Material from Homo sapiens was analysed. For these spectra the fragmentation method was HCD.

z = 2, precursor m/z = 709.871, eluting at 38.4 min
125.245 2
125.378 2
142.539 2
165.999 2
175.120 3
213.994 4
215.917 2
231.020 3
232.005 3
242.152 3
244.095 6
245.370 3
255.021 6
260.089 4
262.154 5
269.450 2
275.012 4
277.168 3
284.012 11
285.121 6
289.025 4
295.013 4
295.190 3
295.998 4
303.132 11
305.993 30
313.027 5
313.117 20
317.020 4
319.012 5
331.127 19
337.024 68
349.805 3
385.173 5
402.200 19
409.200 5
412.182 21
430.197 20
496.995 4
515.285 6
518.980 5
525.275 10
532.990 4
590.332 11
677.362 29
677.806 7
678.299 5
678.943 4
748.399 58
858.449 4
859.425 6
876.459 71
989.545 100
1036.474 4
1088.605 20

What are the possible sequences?
SN[Deamidated]GAVLQASSQLSR
Match probability: 99%

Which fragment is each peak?
ion	m/z
y1	175.120
y2	262.154
y5	590.332
y6	677.362
y7	748.399
y8	876.459
y9	989.545
y10	1088.605
b3	260.089
b4	331.127
b5	430.197
y8-H2O	858.449
y8-NH3	859.425
b4-H2O	313.117
b5-H2O	412.182
b6-H2O	525.275
a4	303.132
a5	402.200
int LQ	242.152
int N[Deamidated]GA	244.095

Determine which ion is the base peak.
Ion y9 is the peak at m/z 989.545: the last 9 residues (LQASSQLSR), charge 1+.

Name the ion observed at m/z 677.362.
It is y6 at m/z 677.362: the last 6 residues (SSQLSR), charge 1+.